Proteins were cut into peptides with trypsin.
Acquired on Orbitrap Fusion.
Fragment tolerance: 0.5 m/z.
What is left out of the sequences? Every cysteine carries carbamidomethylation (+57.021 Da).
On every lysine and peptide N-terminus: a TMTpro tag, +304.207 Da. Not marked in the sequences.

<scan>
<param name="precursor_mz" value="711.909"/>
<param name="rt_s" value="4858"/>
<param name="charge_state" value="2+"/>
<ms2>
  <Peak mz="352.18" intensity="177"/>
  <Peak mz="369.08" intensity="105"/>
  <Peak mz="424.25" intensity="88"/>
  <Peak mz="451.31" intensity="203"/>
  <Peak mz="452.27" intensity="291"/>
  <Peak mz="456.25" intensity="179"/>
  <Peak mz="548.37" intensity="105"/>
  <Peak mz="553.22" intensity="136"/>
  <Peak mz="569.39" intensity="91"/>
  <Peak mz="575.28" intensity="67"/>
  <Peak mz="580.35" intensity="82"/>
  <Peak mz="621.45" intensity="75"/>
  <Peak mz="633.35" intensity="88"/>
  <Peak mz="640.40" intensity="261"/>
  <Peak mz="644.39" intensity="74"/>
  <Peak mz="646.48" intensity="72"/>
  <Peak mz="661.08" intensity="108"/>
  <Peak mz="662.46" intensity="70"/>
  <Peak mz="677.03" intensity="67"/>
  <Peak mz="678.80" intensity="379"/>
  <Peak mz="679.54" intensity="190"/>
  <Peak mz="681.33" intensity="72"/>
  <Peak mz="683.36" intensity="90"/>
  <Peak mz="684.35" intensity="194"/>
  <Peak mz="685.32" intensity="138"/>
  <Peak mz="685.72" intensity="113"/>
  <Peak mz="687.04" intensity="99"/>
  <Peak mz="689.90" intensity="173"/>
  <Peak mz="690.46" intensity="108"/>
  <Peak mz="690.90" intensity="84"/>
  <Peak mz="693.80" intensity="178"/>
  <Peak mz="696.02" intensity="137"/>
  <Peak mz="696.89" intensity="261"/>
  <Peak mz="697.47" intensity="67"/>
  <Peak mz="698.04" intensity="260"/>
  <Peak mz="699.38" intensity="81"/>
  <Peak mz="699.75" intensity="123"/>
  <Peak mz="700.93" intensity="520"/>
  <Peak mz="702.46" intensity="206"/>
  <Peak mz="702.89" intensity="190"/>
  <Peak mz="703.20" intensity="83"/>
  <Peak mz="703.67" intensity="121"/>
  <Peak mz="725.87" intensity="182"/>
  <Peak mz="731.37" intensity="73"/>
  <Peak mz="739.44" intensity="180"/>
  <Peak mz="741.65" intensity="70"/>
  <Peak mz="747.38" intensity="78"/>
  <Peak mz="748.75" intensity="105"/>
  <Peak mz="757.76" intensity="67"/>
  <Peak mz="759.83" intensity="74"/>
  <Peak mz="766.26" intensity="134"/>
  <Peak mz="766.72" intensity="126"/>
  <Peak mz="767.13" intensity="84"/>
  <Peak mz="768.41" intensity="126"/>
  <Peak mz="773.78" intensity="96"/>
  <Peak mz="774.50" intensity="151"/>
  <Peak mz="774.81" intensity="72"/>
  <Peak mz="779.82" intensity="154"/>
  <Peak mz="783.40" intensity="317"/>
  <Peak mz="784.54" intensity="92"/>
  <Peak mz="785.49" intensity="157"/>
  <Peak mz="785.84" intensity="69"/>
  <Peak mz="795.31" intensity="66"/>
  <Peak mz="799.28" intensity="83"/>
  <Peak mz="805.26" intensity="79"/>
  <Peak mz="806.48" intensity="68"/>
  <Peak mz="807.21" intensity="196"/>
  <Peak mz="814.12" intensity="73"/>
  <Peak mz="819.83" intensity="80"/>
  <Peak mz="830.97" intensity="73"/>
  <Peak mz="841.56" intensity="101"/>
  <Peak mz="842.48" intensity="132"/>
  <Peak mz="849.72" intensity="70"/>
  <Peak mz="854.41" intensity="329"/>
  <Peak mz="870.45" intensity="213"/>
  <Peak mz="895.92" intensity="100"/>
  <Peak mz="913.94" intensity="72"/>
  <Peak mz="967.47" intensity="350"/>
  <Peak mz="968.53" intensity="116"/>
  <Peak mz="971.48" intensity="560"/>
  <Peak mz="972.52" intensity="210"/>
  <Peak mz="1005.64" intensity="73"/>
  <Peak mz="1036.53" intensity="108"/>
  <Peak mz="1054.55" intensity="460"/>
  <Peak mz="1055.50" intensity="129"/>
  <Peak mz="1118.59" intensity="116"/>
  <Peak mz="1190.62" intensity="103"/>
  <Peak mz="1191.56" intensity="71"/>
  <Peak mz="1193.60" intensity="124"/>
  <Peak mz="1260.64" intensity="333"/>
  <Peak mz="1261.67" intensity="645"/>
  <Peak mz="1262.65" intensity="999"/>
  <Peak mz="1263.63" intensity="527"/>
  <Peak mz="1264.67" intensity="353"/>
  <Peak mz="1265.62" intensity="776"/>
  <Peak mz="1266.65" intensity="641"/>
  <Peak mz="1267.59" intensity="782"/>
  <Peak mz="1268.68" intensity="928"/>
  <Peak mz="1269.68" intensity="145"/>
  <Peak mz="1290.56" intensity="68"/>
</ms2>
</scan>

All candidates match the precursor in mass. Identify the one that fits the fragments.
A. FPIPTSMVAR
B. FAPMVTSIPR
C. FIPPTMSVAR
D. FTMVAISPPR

D fits best. Matched fragment ions of the b and y series: 4 for A, 2 for B, 4 for C and 14 for D.

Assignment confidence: near certain, 99%
Peak assignments: 352.18 -> y3-NH3, 369.08 -> y3, 424.25 -> a1, 452.27 -> b1, 456.25 -> y4, 553.22 -> b2, 569.39 -> y5, 640.40 -> y6, 684.35 -> b3, 702.89 -> precursor-H2O++, 739.44 -> y7, 783.40 -> b4, 784.54 -> b4 isotope, 854.41 -> b5, 870.45 -> y8, 967.47 -> b6, 968.53 -> b6 isotope, 971.48 -> y9, 972.52 -> y9 isotope, 1036.53 -> b7-H2O, 1054.55 -> b7, 1055.50 -> b7 isotope